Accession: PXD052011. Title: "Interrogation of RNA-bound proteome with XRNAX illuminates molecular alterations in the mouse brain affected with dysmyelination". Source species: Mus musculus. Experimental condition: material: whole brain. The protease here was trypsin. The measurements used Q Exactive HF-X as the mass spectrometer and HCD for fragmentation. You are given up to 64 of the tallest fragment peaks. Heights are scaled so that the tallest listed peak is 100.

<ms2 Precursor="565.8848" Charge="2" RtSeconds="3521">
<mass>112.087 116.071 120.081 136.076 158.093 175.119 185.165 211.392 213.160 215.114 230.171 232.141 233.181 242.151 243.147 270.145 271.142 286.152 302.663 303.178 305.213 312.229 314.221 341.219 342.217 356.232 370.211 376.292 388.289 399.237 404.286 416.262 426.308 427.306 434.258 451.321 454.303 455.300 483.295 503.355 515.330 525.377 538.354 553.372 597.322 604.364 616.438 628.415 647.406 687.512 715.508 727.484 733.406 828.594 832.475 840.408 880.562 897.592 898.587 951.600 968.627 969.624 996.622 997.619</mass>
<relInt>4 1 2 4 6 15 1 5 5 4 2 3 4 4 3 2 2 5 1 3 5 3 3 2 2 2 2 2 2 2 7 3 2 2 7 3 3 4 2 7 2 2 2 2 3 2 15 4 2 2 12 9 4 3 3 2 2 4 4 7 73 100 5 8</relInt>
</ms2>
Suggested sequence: [TMTpro]-VVLVLAGR
Chance of being right: 0.99
Molecular formula: C46[13C]7H96N12[15N]2O12
Monoisotopic mass: 1129.7508 Da
Error: +3.8 ppm
Cleavages seen: 7 of 7
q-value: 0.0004
Species: Mus musculus
Peak labels: R-NH3 immonium = 112.087; y1-NH3 = 158.093; y1 = 175.119; y2-NH3 = 215.114; y2 = 232.141; int LAG = 242.151; y3-NH3 = 286.152; y3 = 303.178; tag ion = 305.213; int VLV = 312.229; int VLAG = 341.219; a1 = 376.292; y4-NH3 = 399.237; b1 = 404.286; y4 = 416.262; b2 = 503.355; y5 = 515.330; b3 = 616.438; y6 = 628.415; a4 = 687.512; b4 = 715.508; y7 = 727.484; b5 = 828.594